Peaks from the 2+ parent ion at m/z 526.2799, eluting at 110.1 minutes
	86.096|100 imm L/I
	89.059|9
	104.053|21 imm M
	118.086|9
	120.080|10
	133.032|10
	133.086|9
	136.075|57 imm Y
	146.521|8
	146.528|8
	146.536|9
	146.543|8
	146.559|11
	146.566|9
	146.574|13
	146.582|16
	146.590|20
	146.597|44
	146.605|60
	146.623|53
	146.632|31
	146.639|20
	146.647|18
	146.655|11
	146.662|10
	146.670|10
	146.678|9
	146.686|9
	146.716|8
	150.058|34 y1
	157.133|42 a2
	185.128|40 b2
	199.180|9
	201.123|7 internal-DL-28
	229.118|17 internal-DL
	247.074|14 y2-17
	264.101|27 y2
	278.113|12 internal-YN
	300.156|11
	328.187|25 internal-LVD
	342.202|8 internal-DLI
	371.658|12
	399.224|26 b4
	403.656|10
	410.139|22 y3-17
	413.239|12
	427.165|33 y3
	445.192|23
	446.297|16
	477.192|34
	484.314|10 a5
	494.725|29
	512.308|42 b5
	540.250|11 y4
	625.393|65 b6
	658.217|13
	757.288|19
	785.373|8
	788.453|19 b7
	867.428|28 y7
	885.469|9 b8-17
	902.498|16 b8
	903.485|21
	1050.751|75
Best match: ALVDLIYNM
Match confidence: 0.99
Formula: C48H78N10O14S; Calculated monoisotopic mass: 1050.5420 Da; Explained intensity: 49%; Bonds covered: 6 of 8; Protein: E3 ubiquitin-protein ligase UBR4 (UBR4, Q5T4S7); Position in protein: 5098-5106; Species: Homo sapiens; Observed mass: 1050.545 Da; Residues whose order the peaks leave open: A1-L2, V3-D4

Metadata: Source species: Homo sapiens. Sample details: run type: fraction series; strain: SK-N-MC expressing HLA-A*02:01; material: cells; health: Ewing sarcoma; treatment: untreated; extract: HLA class I peptides (bb7.2 immunoprecipitation); fraction: 1. Prep note: protease digestion skipped. Acquisition instrument: Orbitrap Fusion.